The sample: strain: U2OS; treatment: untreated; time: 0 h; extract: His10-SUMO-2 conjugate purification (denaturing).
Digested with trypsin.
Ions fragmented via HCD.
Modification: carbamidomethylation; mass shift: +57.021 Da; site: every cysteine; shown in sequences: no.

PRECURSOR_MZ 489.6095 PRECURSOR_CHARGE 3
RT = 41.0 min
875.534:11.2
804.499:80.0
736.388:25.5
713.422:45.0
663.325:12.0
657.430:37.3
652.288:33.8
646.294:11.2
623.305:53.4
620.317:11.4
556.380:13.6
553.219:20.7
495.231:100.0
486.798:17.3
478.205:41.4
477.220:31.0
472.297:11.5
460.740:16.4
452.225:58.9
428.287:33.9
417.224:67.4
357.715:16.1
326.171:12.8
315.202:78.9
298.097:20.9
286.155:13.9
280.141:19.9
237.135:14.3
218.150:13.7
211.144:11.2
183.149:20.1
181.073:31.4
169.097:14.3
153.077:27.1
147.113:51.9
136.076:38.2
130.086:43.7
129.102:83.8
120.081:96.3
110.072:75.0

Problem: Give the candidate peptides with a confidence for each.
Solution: [Carbamyl]-HVTNPAFTKLPAK - firm

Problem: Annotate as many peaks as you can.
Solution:
m/z 110.072: imm(H)
m/z 120.081: imm(F)
m/z 129.102: y1-H2O
m/z 130.086: y1-NH3
m/z 147.113: y1
m/z 153.077: a1
m/z 169.097: internal-PA
m/z 181.073: b1
m/z 183.149: internal-LP-CO
m/z 211.144: internal-LP
m/z 218.150: y2
m/z 280.141: b2
m/z 315.202: y3
m/z 428.287: y4
m/z 477.220: b4-H2O
m/z 478.205: b4-NH3
m/z 486.798: y9 2+
m/z 495.231: b4
m/z 556.380: y5
m/z 646.294: b6-NH3
m/z 657.430: y6
m/z 663.325: b6
m/z 804.499: y7
m/z 875.534: y8

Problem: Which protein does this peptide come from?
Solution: SWI/SNF complex subunit SMARCC1 (SMARCC1, Q92922), residues 95 to 107.

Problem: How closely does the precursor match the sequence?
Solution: The theoretical m/z is 489.6087, which gives an error of +1.7 ppm.

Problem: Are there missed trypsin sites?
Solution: It contains 1, located after K9.